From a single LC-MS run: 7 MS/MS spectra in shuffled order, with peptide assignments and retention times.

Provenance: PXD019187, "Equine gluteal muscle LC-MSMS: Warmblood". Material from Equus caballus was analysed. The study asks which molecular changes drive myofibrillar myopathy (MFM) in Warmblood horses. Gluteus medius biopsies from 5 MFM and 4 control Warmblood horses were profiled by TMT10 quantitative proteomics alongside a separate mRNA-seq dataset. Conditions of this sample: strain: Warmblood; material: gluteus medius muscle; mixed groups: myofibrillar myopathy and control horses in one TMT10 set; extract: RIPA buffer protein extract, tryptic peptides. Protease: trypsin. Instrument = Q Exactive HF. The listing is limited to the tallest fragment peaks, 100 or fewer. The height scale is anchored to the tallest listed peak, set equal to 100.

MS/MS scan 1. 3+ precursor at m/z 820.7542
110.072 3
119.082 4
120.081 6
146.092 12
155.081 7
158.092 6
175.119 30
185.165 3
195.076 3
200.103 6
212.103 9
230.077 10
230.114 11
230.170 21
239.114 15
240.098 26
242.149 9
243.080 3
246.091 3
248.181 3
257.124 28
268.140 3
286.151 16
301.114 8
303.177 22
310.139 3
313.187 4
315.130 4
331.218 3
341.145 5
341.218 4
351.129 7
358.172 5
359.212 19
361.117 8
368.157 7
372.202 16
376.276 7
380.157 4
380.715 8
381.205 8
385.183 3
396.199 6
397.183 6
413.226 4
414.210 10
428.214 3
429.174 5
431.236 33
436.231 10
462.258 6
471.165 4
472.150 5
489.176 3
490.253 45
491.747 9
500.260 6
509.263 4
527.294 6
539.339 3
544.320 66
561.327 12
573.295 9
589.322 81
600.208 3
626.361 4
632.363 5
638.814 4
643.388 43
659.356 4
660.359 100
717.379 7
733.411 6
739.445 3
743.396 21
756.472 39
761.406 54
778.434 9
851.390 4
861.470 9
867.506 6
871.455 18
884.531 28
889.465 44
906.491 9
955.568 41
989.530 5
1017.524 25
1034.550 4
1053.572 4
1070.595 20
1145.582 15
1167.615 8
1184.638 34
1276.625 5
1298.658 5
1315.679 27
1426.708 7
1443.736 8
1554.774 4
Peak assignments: 175.119 is y1; 303.177 is y2; 431.236 is y3; 544.320 is y4; 643.388 is y5; 756.472 is y6; 884.531 is y7; 955.568 is y8; 1070.595 is y9; 1184.638 is y10; 1315.679 is y11; 1443.736 is y12; 359.212 is b1; 490.253 is b2; 589.322 is b3; 660.359 is b4; 761.406 is b5; 889.465 is b6; 1017.524 is b7; 1145.582 is b8; 1276.625 is b9; 158.092 is y1-NH3; 286.151 is y2-NH3; 413.226 is y3-H2O; 414.210 is y3-NH3; 527.294 is y4-NH3; 626.361 is y5-NH3; 739.445 is y6-NH3; 867.506 is y7-NH3; 1053.572 is y9-NH3; 1167.615 is y10-NH3; 1298.658 is y11-NH3; 1426.708 is y12-NH3; 1554.774 is y13-NH3; 743.396 is b5-H2O; 871.455 is b6-H2O; 331.218 is a1; 462.258 is a2; 561.327 is a3; 632.363 is a4; 733.411 is a5; 861.470 is a6; 989.530 is a7; 200.103 is int(AQ); 212.103 is int(TQ-H2O); 230.077 is int(ND); 230.114 is int(TQ); 242.149 is int(QL); 246.091 is int(MN); 257.124 is int(QQ); 301.114 is int(NDA); 313.187 is int(AQL); 315.130 is int(DAQ); 341.218 is int(QLV); 358.172 is int(TQQ); 361.117 is int(MND); 385.183 is int(QQQ); 428.214 is int(DAQL); 429.174 is int(NDAQ); 489.176 is int(QMND); 230.170 is cleaved tag
Top candidate: [+229.1629]-EMVATQQQMNDAQLVLQQR
Estimated probability: 99%
Runners-up: none in contention
Eluted at 71.5 min

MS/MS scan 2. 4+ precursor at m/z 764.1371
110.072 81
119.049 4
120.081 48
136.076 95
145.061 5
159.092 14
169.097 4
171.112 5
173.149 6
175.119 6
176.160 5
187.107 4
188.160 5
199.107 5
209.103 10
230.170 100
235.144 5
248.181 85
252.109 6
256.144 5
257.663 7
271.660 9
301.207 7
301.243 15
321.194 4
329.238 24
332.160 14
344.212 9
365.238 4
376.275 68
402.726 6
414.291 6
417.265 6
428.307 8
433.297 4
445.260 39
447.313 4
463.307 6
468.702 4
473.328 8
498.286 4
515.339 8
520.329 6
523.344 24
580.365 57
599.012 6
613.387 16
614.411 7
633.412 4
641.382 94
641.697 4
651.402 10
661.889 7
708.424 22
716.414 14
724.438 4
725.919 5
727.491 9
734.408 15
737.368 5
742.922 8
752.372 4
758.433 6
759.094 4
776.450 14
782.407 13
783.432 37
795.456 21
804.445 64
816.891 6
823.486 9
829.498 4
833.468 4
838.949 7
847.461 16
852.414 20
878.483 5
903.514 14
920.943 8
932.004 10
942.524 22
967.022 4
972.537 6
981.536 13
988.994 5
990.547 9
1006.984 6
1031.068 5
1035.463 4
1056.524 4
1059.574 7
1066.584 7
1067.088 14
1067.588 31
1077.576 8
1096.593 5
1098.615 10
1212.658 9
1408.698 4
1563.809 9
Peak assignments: 376.275 is y1; 523.344 is y2; 580.365 is y3; 651.402 is y4; 708.424 is y5; 795.456 is y6; 942.524 is y7; 1098.615 is y9; 1212.658 is y10; 988.994 is y16^2; 344.212 is b1; 445.260 is b2; 641.382 is b4; 804.445 is b5; 903.514 is b6; 990.547 is b7; 1077.576 is b8; 1006.984 is b16^2; 1056.524 is b17^2; 972.537 is b7-H2O; 1059.574 is b8-H2O; 417.265 is a2; 613.387 is a4; 776.450 is a5; 145.061 is int(SG); 169.097 is int(VS-H2O); 171.112 is int(TP-CO); 187.107 is int(VS); 199.107 is int(TP); 252.109 is int(NH); 110.072 is Imm-H; 120.081 is Imm-F; 136.076 is Imm-Y; 159.092 is Imm-W; 230.170 is cleaved tag
Top candidate: [+229.1629]-NTPVYVSSPTWENHNGVFSGAGFK[+229.1629]
Estimated probability: 99%
Runners-up: none in contention
Eluted at 72.2 min

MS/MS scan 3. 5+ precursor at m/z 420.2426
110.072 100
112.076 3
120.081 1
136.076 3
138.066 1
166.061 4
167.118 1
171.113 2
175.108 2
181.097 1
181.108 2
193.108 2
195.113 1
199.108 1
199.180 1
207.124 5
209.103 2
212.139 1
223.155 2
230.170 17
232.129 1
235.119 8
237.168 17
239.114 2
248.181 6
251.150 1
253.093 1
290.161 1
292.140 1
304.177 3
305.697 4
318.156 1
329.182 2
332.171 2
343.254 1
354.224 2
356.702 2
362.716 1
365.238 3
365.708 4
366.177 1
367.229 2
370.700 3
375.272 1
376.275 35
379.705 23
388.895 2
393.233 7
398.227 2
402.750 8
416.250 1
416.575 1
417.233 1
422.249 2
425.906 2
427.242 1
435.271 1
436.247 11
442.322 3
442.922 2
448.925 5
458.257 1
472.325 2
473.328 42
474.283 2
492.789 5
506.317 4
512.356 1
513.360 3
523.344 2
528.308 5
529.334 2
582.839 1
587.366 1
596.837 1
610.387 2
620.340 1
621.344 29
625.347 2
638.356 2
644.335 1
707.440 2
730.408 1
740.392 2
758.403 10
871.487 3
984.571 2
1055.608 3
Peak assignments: 376.275 is y1; 473.328 is y2; 237.168 is y2^2; 610.387 is y3; 305.697 is y3^2; 707.440 is y4; 354.224 is y4^2; 402.750 is y5^2; 393.233 is b1; 506.317 is b2; 621.344 is b3; 758.403 is b4; 379.705 is b4^2; 871.487 is b5; 436.247 is b5^2; 984.571 is b6; 492.789 is b6^2; 1055.608 is b7; 528.308 is b7^2; 596.837 is b8^2; 398.227 is b8^3; 740.392 is b4-H2O; 370.700 is b4-H2O^2; 427.242 is b5-H2O^2; 638.356 is b9-H2O^2; 365.238 is a1; 730.408 is a4; 167.118 is int(PP-CO); 171.113 is int(TP-CO); 181.097 is int(TP-H2O); 181.108 is int(AH-CO); 195.113 is int(PP); 199.108 is int(TP); 207.124 is int(PH-CO); 209.103 is int(AH); 223.155 is int(HL-CO); 235.119 is int(PH); 239.114 is int(HT); 251.150 is int(HL); 253.093 is int(DH); 332.171 is int(PPH); 366.177 is int(LDH); 435.271 is int(HLLA); 110.072 is Imm-H; 136.076 is Imm-Y; 230.170 is cleaved tag
Top candidate: [+229.1629]-YLDHLLAHTPPHPK[+229.1629]
Estimated probability: 99%
Runners-up: none in contention
Eluted at 51.4 min

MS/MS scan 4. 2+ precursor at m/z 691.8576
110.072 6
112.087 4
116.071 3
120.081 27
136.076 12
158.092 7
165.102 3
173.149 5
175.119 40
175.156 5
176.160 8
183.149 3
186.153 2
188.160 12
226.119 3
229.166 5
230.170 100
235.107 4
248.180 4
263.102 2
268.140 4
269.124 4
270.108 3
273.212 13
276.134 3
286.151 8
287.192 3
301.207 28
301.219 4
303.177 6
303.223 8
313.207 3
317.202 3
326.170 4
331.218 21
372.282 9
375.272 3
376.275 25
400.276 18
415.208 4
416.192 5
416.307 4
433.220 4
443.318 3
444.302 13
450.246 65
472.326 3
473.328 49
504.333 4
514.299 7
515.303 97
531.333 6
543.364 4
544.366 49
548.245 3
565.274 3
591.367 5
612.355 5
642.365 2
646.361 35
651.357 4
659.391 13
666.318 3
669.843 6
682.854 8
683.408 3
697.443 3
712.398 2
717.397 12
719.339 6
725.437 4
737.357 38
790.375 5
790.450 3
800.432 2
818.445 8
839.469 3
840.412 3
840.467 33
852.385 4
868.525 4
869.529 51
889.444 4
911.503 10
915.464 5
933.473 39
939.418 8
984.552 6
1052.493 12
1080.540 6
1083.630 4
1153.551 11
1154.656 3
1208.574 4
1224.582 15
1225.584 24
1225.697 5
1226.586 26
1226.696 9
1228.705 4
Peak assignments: 175.119 is y1; 303.177 is y2; 450.246 is y3; 565.274 is y4; 666.318 is y5; 737.357 is y6; 852.385 is y7; 939.418 is y8; 1052.493 is y9; 331.218 is b1; 444.302 is b2; 531.333 is b3; 646.361 is b4; 717.397 is b5; 818.445 is b6; 933.473 is b7; 1080.540 is b8; 158.092 is y1-NH3; 286.151 is y2-NH3; 433.220 is y3-NH3; 548.245 is y4-NH3; 800.432 is b6-H2O; 915.464 is b7-H2O; 303.223 is a1; 416.307 is a2; 790.450 is a6; 682.854 is precursor-H2O^2; 112.087 is Imm-R-NH3; 120.081 is Imm-F; 230.170 is cleaved tag
Top candidate: [+229.1629]-TLSDATDFQR
Estimated probability: 99%
Runners-up: none in contention
Likely interfering peptide: [+229.1629]-AVDPIDAPK[+229.1629] [z=2] - 376.275 is y1; 400.276 is b2; 473.328 is y2; 515.303 is b3; 544.366 is y3; 612.355 is b4; 659.391 is y4; 725.437 is b5; 840.467 is b6; 869.529 is y6; 911.503 is b7; 984.552 is y7; 1083.630 is y8
Eluted at 52.4 min

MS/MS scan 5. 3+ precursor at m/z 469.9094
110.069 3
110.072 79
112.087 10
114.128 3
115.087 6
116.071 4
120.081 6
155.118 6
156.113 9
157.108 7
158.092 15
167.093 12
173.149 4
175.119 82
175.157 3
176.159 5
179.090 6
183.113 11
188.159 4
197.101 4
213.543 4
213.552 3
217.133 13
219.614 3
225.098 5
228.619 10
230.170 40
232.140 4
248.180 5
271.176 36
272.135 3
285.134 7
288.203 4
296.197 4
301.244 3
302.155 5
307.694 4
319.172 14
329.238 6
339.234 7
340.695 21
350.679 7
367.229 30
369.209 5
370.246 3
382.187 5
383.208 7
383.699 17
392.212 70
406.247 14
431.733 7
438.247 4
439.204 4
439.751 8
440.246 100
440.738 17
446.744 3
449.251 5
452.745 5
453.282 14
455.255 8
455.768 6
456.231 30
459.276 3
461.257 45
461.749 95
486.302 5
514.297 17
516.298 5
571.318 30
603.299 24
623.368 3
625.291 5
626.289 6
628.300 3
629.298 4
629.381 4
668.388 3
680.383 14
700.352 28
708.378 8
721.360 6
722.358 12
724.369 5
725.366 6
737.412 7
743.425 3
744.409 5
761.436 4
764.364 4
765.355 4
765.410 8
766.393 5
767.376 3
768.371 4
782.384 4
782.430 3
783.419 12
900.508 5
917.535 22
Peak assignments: 175.119 is y1; 232.140 is y2; 319.172 is y3; 456.231 is y4; 228.619 is y4^2; 603.299 is y5; 302.155 is y5^2; 700.352 is y6; 350.679 is y6^2; 367.229 is b1; 514.297 is b2; 571.318 is b3; 708.378 is b4; 157.108 is y1-H2O; 158.092 is y1-NH3; 439.204 is y4-NH3; 219.614 is y4-H2O^2; 339.234 is a1; 486.302 is a2; 680.383 is a4; 382.187 is int(HPF); 110.072 is Imm-H; 112.087 is Imm-R-NH3; 120.081 is Imm-F; 230.170 is cleaved tag
Top candidate: [+229.1629]-HFGHPFHSGR
Estimated probability: 99%
Runners-up: none in contention
Eluted at 24.2 min

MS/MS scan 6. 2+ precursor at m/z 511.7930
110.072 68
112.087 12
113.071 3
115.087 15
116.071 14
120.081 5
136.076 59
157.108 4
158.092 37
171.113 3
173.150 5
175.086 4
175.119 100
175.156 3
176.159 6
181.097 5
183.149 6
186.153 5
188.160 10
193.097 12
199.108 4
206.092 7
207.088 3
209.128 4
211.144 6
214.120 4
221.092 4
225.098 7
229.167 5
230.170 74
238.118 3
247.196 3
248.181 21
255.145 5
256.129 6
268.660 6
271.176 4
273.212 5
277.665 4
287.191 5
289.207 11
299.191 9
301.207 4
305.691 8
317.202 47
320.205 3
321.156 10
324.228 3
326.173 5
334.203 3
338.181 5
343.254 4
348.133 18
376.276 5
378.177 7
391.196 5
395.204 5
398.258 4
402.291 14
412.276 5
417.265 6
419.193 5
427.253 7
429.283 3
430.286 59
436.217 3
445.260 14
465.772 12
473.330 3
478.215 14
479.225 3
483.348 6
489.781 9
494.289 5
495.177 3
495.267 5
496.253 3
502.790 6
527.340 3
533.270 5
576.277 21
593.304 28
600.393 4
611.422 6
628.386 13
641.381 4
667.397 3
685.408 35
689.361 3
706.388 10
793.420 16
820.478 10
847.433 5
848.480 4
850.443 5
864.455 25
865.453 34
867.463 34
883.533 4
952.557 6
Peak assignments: 175.119 is y1; 338.181 is y2; 395.204 is y3; 496.253 is y4; 593.304 is y5; 706.388 is y6; 317.202 is b1; 430.286 is b2; 527.340 is b3; 628.386 is b4; 685.408 is b5; 157.108 is y1-H2O; 158.092 is y1-NH3; 321.156 is y2-NH3; 378.177 is y3-NH3; 479.225 is y4-NH3; 576.277 is y5-NH3; 689.361 is y6-NH3; 412.276 is b2-H2O; 667.397 is b5-H2O; 289.207 is a1; 402.291 is a2; 600.393 is a4; 502.790 is precursor-H2O^2; 171.113 is int(PT-CO); 181.097 is int(PT-H2O); 183.149 is int(LP-CO); 193.097 is int(GY-CO); 199.108 is int(PT); 211.144 is int(LP); 221.092 is int(GY); 238.118 is int(PTG-H2O); 256.129 is int(PTG); 419.193 is int(PTGY); 112.087 is Imm-R-NH3; 136.076 is Imm-Y; 230.170 is cleaved tag
Top candidate: [+229.1629]-SLPTGYR
Estimated probability: 99%
Runners-up: none in contention
Eluted at 41.5 min

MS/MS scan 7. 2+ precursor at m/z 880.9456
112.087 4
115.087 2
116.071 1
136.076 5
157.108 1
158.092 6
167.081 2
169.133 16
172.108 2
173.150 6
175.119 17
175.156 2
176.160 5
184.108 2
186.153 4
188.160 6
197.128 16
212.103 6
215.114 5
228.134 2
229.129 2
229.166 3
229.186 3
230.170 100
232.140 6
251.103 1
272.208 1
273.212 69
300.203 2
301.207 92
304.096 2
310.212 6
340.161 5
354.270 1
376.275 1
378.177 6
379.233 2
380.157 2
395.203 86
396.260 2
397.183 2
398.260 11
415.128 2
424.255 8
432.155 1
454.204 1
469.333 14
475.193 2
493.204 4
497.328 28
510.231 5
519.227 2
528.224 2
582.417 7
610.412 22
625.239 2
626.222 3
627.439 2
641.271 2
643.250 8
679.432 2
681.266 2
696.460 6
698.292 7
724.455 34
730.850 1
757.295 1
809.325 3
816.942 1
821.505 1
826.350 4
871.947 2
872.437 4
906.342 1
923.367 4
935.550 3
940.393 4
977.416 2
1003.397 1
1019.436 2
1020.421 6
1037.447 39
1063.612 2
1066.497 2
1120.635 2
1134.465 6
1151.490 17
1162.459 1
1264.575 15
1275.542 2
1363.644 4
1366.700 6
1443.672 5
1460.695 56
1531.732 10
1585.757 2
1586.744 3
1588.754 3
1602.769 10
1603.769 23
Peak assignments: 175.119 is y1; 232.140 is y2; 395.203 is y3; 510.231 is y4; 641.271 is y5; 698.292 is y6; 826.350 is y7; 940.393 is y8; 1037.447 is y9; 519.227 is y9^2; 1151.490 is y10; 1264.575 is y11; 1363.644 is y12; 1460.695 is y13; 730.850 is y13^2; 301.207 is b1; 398.260 is b2; 497.328 is b3; 610.412 is b4; 724.455 is b5; 821.505 is b6; 935.550 is b7; 1063.612 is b8; 1120.635 is b9; 1366.700 is b11; 157.108 is y1-H2O; 158.092 is y1-NH3; 215.114 is y2-NH3; 378.177 is y3-NH3; 493.204 is y4-NH3; 681.266 is y6-NH3; 809.325 is y7-NH3; 923.367 is y8-NH3; 1019.436 is y9-H2O; 1020.421 is y9-NH3; 1134.465 is y10-NH3; 1443.672 is y13-NH3; 273.212 is a1; 469.333 is a3; 582.417 is a4; 696.460 is a5; 871.947 is precursor-H2O^2; 872.437 is precursor-NH3^2; 169.133 is int(PV-CO); 184.108 is int(NP-CO); 197.128 is int(PV); 212.103 is int(NP); 228.134 is int(LN); 304.096 is int(GMD); 310.212 is int(PVL); 340.161 is int(PNQ); 397.183 is int(PNQG); 424.255 is int(PVLN); 432.155 is int(QGMD); 454.204 is int(NPNQ); 528.224 is int(PNQGM); 643.250 is int(PNQGMD); 112.087 is Imm-R-NH3; 136.076 is Imm-Y; 230.170 is cleaved tag
Top candidate: [+229.1629]-APVLNPNQGMDYGR
Estimated probability: 99%
Runners-up: none in contention
Eluted at 56.5 min